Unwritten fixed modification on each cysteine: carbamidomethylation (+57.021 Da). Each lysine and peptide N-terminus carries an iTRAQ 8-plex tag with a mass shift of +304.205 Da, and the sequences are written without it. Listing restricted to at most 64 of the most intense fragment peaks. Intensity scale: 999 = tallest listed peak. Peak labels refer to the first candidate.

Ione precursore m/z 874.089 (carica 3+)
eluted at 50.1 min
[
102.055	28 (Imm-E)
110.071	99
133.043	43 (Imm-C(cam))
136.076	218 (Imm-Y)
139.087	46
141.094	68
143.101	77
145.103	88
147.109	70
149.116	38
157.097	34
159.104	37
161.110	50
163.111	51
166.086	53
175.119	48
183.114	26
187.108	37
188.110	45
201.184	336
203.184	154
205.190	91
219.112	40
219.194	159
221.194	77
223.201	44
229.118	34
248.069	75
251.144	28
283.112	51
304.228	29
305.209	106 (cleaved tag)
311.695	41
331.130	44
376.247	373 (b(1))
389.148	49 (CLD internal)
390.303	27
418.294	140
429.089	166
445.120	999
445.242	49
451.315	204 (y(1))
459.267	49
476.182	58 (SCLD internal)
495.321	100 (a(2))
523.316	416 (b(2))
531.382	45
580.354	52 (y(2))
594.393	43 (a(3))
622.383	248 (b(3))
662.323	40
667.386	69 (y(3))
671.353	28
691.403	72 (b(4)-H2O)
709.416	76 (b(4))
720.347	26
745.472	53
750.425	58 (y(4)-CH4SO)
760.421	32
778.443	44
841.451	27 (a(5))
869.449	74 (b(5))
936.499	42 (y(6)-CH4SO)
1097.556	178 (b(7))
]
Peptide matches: {"AFVSCLDVM[Oxidation]YNGEM[Oxidation]SEK": "secure"}
Mods: oxidation on M9 and oxidation on M14; Chemical formula: C98[13C]14H178N26[15N]2O37S3; Calculated mass: 2619.2480 Da; Share of listed intensity explained: 40%; Protein match: TBC1 domain family, member 8 (Tbc1d8, F1LWZ7); Location: 915-931; Precursor neutral mass: 2619.245 Da; Stretches of unproven order: L6-D7, V8-M14

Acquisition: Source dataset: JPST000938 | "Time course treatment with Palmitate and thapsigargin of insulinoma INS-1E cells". The sample was sourced from Rattus rattus. Experimental condition: material: INS-1E insulinoma cells; strain: INS-1E. For digestion, trypsin was used. Fragmentation: HCD; instrument: LTQ Orbitrap Velos.